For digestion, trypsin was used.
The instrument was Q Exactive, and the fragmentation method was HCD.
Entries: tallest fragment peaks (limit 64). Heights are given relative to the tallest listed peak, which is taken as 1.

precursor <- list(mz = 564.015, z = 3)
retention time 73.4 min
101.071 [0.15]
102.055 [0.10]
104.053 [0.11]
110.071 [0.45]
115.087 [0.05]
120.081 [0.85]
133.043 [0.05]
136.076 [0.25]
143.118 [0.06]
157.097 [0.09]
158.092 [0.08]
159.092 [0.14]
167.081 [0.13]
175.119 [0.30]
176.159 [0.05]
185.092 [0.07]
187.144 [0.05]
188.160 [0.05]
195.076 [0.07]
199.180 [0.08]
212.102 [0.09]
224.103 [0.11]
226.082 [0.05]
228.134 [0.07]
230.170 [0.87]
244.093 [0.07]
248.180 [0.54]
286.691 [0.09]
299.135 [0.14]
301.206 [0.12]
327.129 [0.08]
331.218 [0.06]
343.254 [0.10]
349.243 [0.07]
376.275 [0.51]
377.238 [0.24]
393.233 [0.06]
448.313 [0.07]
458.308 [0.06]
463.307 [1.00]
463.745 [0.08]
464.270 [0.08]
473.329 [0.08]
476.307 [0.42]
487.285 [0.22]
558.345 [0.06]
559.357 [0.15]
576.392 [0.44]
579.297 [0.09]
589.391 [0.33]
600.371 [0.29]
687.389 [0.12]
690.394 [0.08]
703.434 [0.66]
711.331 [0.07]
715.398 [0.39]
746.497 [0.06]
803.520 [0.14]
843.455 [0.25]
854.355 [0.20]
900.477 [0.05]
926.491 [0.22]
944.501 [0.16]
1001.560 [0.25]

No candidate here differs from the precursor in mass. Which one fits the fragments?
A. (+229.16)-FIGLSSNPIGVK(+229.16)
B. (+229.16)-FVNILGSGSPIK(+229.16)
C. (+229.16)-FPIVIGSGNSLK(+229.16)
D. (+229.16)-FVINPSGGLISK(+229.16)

Candidate D: (+229.16)-FVINPSGGLISK(+229.16). Matches (b and y ions) = 2 for A, 4 for B, 3 for C and 10 for D.

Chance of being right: 99%
Peak identities:
120.081	imm F
157.097	int PS-CO
167.081	int PS-H2O
185.092	int PS
212.102	int NP
228.134	int IN
230.170	intact tag
299.135	int NPS
349.243	a(1)+
376.275	y(1)+
377.238	b(1)+
448.313	a(2)+
463.307	y(2)+
476.307	b(2)+
576.392	y(3)+
589.391	b(3)+
703.434	b(4)+
746.497	y(5)+
803.520	y(6)+
1001.560	b(8)+